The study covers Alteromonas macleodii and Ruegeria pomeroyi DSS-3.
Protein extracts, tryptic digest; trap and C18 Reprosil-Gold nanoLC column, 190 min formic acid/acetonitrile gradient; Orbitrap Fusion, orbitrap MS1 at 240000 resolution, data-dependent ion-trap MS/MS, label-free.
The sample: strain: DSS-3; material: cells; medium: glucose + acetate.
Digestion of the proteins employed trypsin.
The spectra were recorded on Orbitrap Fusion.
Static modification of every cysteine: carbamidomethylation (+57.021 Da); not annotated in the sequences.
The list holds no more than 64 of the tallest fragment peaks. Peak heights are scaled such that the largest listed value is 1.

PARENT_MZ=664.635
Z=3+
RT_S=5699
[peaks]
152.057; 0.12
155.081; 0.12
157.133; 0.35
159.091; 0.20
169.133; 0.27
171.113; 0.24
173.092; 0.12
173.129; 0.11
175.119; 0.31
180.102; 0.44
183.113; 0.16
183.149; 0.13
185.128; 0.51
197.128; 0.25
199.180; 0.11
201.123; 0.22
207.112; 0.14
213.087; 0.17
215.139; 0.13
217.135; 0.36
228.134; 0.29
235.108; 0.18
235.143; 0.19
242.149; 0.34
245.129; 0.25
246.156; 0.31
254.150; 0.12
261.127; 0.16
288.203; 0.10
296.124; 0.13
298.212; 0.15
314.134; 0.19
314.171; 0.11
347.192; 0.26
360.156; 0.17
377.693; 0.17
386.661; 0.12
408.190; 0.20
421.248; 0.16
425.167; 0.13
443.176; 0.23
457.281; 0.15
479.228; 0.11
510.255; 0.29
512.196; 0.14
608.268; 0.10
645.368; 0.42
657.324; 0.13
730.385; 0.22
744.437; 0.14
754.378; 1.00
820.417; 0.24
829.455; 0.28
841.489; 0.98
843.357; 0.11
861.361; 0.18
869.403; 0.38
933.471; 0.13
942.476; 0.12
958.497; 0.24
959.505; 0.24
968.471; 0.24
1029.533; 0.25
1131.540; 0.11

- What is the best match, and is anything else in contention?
  LM[Oxidation]PDTESAYVDPFYAEK
Confidence: 0.99

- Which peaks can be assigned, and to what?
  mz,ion
347.192,y3 +AEK
510.255,y4 +Y
657.324,y5 +F
754.378,y6 +P
377.693,y6²⁺
869.403,y7 +D
968.471,y8 +V
1131.540,y9 +Y
261.127,b2 +LM[Oxidation]
861.361,b8
197.128,b2-CH4SO
843.357,b8-H2O
296.124,int. PDT-H2O
314.134,int. PDT
360.156,int. DPF
408.190,int. PFY
443.176,int. PDTE
479.228,int. PFYA
608.268,int. PFYAE

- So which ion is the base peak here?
  The signal at m/z 754.378 is annotated y6: the last 6 residues (PFYAEK), charge 1+.

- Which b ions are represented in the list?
  b2 and b8.

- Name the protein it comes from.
  Glutamine synthetase (glnA, Q5LR37, Ruegeria pomeroyi), residues 68 to 84.